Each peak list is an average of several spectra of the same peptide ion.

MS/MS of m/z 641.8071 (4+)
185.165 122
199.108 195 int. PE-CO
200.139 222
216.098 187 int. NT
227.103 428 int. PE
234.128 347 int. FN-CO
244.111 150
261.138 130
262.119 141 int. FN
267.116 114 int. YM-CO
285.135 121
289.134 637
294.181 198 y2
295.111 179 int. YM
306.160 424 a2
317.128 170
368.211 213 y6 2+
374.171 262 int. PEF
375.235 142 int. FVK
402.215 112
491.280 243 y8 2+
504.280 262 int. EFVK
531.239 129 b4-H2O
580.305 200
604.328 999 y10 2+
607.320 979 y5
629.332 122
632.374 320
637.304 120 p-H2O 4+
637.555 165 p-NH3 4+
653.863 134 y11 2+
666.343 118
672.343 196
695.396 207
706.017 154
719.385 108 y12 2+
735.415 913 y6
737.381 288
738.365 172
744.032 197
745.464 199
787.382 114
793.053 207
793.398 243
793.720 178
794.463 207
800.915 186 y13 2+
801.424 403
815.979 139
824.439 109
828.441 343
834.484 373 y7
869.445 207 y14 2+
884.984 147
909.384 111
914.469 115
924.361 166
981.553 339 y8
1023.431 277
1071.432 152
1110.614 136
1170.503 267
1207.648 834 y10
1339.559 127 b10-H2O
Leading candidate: WFNTN[Deamidated]YHYMVPEFVKGQQFK, medium, 70%; else WFN[Deamidated]TNYHYMVPEFVKGQQFK, very low, 25%
Localization is not certain.
Protein: 5-methyltetrahydropteroyltriglutamate--homocysteine methyltransferase (metE, P25665)
Residues: 118-137

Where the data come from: Source organism: Escherichia coli. Acquired with HCD fragmentation.